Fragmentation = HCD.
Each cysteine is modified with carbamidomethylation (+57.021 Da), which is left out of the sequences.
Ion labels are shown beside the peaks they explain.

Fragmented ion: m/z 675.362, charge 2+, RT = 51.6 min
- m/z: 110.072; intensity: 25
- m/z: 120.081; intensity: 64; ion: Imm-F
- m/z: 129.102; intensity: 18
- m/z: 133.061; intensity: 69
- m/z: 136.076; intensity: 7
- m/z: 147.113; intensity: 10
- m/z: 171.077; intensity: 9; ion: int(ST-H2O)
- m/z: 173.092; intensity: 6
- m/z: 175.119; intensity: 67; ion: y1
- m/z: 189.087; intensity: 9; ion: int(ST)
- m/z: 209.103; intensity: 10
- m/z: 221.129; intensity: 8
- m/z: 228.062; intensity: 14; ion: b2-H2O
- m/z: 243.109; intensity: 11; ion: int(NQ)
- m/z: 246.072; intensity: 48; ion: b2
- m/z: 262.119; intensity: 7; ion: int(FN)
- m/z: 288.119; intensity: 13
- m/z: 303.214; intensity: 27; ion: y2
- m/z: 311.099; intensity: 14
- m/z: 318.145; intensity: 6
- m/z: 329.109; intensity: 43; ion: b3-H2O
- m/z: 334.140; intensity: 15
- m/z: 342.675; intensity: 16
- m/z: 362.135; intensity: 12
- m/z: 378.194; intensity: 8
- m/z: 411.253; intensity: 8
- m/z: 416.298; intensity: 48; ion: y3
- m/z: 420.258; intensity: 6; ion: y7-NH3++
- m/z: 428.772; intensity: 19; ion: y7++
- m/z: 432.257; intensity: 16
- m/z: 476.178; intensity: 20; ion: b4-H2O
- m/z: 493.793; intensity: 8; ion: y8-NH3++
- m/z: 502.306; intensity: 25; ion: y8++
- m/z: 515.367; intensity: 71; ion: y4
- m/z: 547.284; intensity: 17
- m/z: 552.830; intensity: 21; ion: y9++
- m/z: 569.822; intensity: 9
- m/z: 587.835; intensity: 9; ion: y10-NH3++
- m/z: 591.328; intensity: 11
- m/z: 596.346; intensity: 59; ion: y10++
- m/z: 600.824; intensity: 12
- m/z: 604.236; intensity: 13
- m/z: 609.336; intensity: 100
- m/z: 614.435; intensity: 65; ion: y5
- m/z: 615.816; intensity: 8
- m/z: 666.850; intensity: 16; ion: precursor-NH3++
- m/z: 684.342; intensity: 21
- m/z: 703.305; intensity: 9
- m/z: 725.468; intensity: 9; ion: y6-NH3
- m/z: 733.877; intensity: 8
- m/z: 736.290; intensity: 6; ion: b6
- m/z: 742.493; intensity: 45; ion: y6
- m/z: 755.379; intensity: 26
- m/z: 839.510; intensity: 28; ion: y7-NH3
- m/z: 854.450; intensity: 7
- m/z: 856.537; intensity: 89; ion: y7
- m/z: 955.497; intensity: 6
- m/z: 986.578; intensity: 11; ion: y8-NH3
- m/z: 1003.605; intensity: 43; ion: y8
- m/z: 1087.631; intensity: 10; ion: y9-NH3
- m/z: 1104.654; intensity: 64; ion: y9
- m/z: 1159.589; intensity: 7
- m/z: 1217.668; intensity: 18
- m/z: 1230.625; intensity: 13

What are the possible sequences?
(+43.01)-N(+0.98)STFNQVVLKR
How sure: 99%
Could also be: n/a

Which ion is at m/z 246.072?
For m/z 246.072, the assignment is b2: the first 2 residues (NS), charge 1+.

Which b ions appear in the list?
b2 and b6.

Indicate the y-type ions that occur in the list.
y1, y2, y3, y4, y5, y6, y7, y8, y9 and y10.

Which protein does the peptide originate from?
Large ribosomal subunit protein eL18 (RPL18, Q07020), residues 40 to 50.